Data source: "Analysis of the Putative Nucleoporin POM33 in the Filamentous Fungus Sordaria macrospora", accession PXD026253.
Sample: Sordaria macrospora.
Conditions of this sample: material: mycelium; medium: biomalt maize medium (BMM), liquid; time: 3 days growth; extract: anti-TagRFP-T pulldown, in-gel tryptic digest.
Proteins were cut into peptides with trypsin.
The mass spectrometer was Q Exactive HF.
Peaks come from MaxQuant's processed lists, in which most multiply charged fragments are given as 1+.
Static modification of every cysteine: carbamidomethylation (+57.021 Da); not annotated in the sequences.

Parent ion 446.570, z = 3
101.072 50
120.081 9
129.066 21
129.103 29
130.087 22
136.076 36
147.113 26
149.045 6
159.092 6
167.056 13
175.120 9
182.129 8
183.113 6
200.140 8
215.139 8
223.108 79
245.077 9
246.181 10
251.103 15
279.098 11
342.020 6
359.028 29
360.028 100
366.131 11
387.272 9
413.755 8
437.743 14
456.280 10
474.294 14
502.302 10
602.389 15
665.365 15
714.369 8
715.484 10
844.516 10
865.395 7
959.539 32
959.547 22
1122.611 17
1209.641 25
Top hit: GASYDEIKEVVK [confident, 99%]
Modified residues: none
Calculated monoisotopic mass: 1336.6874 Da
Explained intensity: 60%
Bond coverage: 8 of 11
Protein: Glyceraldehyde-3-phosphate dehydrogenase (GPD, Q8WZN0)
Precursor neutral mass: 1336.688 Da
Residues whose order the peaks leave open: G1-A2, E6-I7, E9-V10
Annotated peaks:
101.072 50 a2
120.081 9 unassigned
129.066 21 b2
129.103 29 y1-18
130.087 22 y1-17
136.076 36 immonium Y
147.113 26 y1
149.045 6 unassigned
159.092 6 unassigned
167.056 13 unassigned
175.120 9 unassigned
182.129 8 unassigned
183.113 6 unassigned
200.140 8 unassigned
215.139 8 unassigned
223.108 79 internal SY-28
245.077 9 internal DE
246.181 10 y2
251.103 15 internal SY
279.098 11 internal YD
342.020 6 unassigned
359.028 29 unassigned
360.028 100 unassigned
366.131 11 internal SYD
387.272 9 unassigned
413.755 8 y7-18^2
437.743 14 unassigned
456.280 10 y4-18
474.294 14 y4
502.302 10 unassigned
602.389 15 y5
665.365 15 unassigned
714.369 8 unassigned
715.484 10 unassigned
844.516 10 y7
865.395 7 unassigned
959.539 32 y8
959.547 22 unassigned
1122.611 17 y9
1209.641 25 y10